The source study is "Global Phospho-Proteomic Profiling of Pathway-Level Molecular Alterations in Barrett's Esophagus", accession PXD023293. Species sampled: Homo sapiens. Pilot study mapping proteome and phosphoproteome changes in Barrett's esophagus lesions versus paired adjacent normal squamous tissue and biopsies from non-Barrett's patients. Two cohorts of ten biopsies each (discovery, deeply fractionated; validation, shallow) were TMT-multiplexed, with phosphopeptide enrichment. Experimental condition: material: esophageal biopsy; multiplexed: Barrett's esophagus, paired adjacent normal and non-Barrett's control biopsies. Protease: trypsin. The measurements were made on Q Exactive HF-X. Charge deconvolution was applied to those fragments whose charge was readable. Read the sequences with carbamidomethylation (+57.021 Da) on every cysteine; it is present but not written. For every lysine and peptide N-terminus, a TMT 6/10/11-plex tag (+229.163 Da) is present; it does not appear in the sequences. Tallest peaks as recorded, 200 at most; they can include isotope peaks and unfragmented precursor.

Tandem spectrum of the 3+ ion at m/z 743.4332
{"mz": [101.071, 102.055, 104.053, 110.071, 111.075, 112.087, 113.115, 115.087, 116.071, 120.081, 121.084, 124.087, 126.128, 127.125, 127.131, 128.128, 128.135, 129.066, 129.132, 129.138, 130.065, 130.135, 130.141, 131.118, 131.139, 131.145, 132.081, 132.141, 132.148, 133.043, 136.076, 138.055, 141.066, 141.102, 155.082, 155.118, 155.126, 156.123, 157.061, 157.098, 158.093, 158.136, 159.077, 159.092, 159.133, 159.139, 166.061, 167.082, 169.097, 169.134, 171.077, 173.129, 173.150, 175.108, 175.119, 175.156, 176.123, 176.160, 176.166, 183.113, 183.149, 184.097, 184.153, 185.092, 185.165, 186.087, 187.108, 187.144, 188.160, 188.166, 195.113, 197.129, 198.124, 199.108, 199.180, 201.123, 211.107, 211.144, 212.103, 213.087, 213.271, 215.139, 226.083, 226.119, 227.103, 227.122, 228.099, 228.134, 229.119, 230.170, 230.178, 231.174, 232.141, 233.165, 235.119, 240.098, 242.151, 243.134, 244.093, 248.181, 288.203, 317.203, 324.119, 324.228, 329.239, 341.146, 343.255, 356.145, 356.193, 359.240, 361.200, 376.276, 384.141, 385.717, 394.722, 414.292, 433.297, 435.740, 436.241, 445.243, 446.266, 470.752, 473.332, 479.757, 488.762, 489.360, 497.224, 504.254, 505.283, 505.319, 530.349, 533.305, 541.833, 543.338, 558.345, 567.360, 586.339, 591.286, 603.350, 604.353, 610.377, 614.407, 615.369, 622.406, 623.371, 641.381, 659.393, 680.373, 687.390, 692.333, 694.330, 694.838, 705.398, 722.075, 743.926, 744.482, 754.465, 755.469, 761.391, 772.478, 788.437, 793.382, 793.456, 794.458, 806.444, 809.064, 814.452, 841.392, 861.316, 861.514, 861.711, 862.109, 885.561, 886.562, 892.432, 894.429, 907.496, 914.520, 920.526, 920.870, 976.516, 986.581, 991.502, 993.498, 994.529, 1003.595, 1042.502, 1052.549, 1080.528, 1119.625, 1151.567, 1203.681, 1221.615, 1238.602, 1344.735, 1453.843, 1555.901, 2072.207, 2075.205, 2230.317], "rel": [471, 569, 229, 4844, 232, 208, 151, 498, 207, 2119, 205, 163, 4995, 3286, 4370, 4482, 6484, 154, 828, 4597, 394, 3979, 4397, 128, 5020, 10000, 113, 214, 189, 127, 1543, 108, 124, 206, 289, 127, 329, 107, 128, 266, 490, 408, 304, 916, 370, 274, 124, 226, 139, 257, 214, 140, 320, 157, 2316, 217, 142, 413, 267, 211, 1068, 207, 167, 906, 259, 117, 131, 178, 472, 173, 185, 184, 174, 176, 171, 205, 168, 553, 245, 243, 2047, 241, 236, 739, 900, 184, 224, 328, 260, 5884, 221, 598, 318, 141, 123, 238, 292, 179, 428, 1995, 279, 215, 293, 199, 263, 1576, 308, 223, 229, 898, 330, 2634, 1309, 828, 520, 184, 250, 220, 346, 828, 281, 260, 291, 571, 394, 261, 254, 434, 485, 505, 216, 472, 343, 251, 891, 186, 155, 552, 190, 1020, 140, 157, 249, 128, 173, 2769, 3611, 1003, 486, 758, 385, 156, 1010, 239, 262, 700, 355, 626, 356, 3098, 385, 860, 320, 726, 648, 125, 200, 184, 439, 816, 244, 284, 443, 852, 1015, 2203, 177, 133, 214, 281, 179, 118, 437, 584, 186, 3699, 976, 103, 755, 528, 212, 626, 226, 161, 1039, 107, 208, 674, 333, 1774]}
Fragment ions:
175.119,y1 +R
288.203,y2 +L
533.305,y5 +SGT
680.373,y6 +F
793.456,y7 +L
1003.595,y9 +PI
317.203,b1 +S
558.345,b3 +QL
659.393,b4 +T
772.478,b5 +I
885.561,b6 +I
158.093,y1-NH3
641.381,b4-H2O
754.465,b5-H2O
530.349,a3
744.482,a5
324.228,internal IIP
341.146,internal PQD
101.071,imm(Q)
112.087,imm(R-NH3)
120.081,imm(F)
230.170,cleaved tag
126.128,reporter
127.125,reporter
127.131,reporter
128.128,reporter
128.135,reporter
129.132,reporter
129.138,reporter
130.135,reporter
130.141,reporter
131.139,reporter
131.145,reporter
121.084,imm(F) iso1
132.141,reporter iso1
132.148,reporter iso1
176.123,y1 iso1
231.174,cleaved tag iso1
Leading candidate: SQLTIIPQDPILFSGTLR (confident, 99%)
Chemical formula: C99[13C]4H171N24[15N]O29
Theoretical neutral mass: 2227.2779 Da
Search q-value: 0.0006
Organism: Homo sapiens
Measured neutral mass: 2227.278 Da